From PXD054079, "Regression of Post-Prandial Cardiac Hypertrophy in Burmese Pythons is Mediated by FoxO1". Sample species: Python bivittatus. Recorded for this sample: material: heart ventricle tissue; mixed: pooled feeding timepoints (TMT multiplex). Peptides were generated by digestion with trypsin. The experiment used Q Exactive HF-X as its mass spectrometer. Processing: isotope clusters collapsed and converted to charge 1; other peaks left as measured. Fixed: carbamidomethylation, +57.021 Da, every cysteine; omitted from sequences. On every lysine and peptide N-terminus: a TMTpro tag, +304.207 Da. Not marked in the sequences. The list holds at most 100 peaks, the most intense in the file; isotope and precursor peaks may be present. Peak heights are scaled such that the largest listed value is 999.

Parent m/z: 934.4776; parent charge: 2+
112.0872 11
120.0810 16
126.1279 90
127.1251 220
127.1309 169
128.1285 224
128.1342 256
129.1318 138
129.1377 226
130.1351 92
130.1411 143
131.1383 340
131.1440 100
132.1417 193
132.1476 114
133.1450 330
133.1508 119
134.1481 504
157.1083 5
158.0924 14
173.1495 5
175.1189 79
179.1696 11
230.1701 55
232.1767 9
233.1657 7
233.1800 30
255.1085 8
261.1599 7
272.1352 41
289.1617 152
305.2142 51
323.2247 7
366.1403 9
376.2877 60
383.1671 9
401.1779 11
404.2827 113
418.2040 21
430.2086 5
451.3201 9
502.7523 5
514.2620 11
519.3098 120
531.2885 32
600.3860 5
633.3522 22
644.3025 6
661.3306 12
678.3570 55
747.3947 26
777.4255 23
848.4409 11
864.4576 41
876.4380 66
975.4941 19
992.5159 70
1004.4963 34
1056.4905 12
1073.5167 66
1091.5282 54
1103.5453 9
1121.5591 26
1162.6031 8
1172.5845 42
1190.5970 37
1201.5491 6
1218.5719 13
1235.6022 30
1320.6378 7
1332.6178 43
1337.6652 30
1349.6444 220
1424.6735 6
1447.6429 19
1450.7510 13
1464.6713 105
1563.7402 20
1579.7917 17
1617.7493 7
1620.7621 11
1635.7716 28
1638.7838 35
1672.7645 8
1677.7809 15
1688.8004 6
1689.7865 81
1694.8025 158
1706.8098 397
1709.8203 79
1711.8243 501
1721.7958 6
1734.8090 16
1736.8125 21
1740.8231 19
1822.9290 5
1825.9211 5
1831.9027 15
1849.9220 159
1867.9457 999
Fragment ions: 175.1189 y1 +R, 289.1617 y2 +N, 418.2040 y3 +E, 531.2885 y4 +L, 678.3570 y5 +F, 777.4255 y6 +V, 864.4576 y7 +S, 992.5159 y8 +Q, 1121.5591 y9 +E, 1235.6022 y10 +N, 1349.6444 y11 +N, 1464.6713 y12 +D, 404.2827 b1 +V, 519.3098 b2 +D, 633.3522 b3 +N, 747.3947 b4 +N, 876.4380 b5 +E, 1004.4963 b6 +Q, 1091.5282 b7 +S, 1190.5970 b8 +V, 1337.6652 b9 +F, 1450.7510 b10 +L, 1579.7917 b11 +E, 157.1083 y1-H2O, 158.0924 y1-NH3, 272.1352 y2-NH3, 401.1779 y3-NH3, 514.2620 y4-NH3, 661.3306 y5-NH3, 975.4941 y8-NH3, 1103.5453 y9-H2O, 1218.5719 y10-NH3, 1332.6178 y11-NH3, 1447.6429 y12-NH3, 1073.5167 b7-H2O, 1172.5845 b8-H2O, 1320.6378 b9-NH3, 376.2877 a1, 848.4409 a5, 1162.6031 a8, 1867.9457 p, 112.0872 imm R-NH3, 120.0810 imm F, 305.2142 whole tag, 126.1279 reporter ion, 127.1251 reporter ion, 127.1309 reporter ion, 128.1285 reporter ion, 128.1342 reporter ion, 129.1318 reporter ion, 129.1377 reporter ion, 130.1351 reporter ion, 130.1411 reporter ion, 131.1383 reporter ion, 131.1440 reporter ion, 132.1417 reporter ion, 132.1476 reporter ion, 133.1450 reporter ion, 133.1508 reporter ion, 134.1481 reporter ion
Potential peptides:
1. VDNNEQSVFLENR (confidence 99%)
Molecular formula: C73[13C]7H127N21[15N]2O28 | Calculated mass: 1866.9396 Da | Precursor error: +0.5 ppm | Matched intensity: 77% | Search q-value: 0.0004 | Protein: IgGFc-binding protein-like (LOC103058029, A0A9F5N504) | Residues: 394-406 | Organism: Python bivittatus | Stretches of unproven order: none